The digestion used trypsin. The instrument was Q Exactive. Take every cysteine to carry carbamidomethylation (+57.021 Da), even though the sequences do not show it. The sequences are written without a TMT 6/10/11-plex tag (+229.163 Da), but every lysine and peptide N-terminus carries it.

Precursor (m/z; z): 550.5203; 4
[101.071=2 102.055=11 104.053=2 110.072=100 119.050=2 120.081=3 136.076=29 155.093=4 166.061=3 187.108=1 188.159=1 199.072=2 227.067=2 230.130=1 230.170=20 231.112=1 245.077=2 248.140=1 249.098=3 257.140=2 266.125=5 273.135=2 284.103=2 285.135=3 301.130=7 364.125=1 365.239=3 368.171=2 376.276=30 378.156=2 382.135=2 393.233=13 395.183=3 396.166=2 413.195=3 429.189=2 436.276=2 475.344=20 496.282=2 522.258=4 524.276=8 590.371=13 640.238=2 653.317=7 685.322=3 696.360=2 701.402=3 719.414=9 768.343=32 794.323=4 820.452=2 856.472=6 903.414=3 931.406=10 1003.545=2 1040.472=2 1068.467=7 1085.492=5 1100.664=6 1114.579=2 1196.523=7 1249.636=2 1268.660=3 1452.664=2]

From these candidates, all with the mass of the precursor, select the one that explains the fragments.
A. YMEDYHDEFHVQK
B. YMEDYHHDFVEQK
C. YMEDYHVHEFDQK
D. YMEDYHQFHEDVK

Best fit: D
The matched b and y ions number 8 for A, 8 for B, 8 for C and 14 for D.

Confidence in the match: 99%
Ion assignments:
- 101.07: Imm-Q
- 102.06: Imm-E
- 104.05: Imm-M
- 110.07: Imm-H
- 120.08: Imm-F
- 136.08: Imm-Y
- 227.07: internal ED-H2O
- 230.17: tag ion
- 245.08: internal ED
- 257.14: internal FH-CO
- 266.13: internal HQ
- 273.14: internal YH-CO
- 285.14: internal FH
- 301.13: internal YH
- 364.13: internal HED-H2O
- 365.24: a1
- 376.28: y1
- 382.14: internal HED
- 393.23: b1
- 413.20: internal HQF
- 429.19: internal YHQ
- 475.34: y2
- 496.28: a2
- 524.28: b2
- 590.37: y3
- 653.32: b3
- 701.40: y4-H2O
- 719.41: y4
- 768.34: b4
- 856.47: y5
- 903.41: a5
- 931.41: b5
- 1003.55: y6
- 1040.47: a6
- 1068.47: b6
- 1114.58: y7-NH3
- 1196.52: b7
- 1268.66: y8